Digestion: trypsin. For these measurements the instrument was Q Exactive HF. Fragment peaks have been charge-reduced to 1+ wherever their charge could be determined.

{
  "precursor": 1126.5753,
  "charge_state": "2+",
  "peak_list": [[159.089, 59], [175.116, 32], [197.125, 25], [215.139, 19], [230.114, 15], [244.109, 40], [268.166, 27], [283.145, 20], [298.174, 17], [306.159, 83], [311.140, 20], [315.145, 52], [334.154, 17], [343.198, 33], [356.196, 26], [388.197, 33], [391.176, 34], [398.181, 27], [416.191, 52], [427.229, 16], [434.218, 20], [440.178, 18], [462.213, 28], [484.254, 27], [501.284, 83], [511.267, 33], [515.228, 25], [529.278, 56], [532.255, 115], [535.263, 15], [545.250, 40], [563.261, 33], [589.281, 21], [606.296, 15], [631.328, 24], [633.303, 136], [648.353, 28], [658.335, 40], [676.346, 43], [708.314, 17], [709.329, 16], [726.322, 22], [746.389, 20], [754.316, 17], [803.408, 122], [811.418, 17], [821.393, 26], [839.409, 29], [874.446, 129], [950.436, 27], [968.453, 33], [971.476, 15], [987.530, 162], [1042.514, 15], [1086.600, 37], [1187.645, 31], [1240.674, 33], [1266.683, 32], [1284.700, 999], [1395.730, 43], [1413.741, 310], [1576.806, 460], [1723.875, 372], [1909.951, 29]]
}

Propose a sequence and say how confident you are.
LTAGWFYEPTVLAGITPEMR - 0.99

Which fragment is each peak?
{"b2": 215.139, "int TAG": 230.114, "int GW": 244.109, "b3-H2O": 268.166, "int FY-CO": 283.145, "int PTV": 298.174, "y2": 306.159, "int FY": 311.140, "int AGW": 315.145, "int WF": 334.154, "b4": 343.198, "int GWF": 391.176, "int TAGW": 416.191, "int FYE": 440.178, "int AGWF": 462.213, "a5": 501.284, "b5-H2O": 511.267, "y4-NH3": 515.228, "b5": 529.278, "y4": 532.255, "y5": 633.303, "a6": 648.353, "b6-H2O": 658.335, "b6": 676.346, "y6": 746.389, "y7": 803.408, "a7": 811.418, "b7-H2O": 821.393, "b7": 839.409, "y8": 874.446, "b8-H2O": 950.436, "b8": 968.453, "y9": 987.530, "y10": 1086.600, "y11": 1187.645, "y12-H2O": 1266.683, "y12": 1284.700, "y13-H2O": 1395.730, "y13": 1413.741, "y14": 1576.806, "y15": 1723.875, "y16": 1909.951}